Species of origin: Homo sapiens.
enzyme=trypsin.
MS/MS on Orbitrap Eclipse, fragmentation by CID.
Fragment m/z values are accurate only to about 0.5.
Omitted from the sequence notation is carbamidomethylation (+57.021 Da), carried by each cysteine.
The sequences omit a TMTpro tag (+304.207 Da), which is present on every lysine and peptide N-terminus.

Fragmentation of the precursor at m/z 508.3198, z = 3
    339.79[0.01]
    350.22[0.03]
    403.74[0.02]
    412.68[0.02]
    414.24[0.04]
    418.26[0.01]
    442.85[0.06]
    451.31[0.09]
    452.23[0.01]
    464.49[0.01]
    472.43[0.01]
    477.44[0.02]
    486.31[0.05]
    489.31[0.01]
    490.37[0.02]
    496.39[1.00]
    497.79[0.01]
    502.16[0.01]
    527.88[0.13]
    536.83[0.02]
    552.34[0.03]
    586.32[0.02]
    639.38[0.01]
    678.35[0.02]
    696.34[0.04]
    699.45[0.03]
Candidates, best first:
* IPALQGSTK: 0.99
Precursor mass error: -0.0 ppm
Backbone bonds with an ion: 6 of 8
Taxon: Homo sapiens
Stretches of unproven order: I1-A3
What each peak is: 527.88 b8-H2O++, 451.31 y1, 442.85 b6++, 486.31 b7++, 414.24 b5++, 696.34 y4, 350.22 b4++, 552.34 y2, 699.45 b4, 536.83 b8++, 403.74 y5-H2O++, 678.35 y4-H2O, 412.68 y5++, 586.32 b3, 452.23 y1 iso1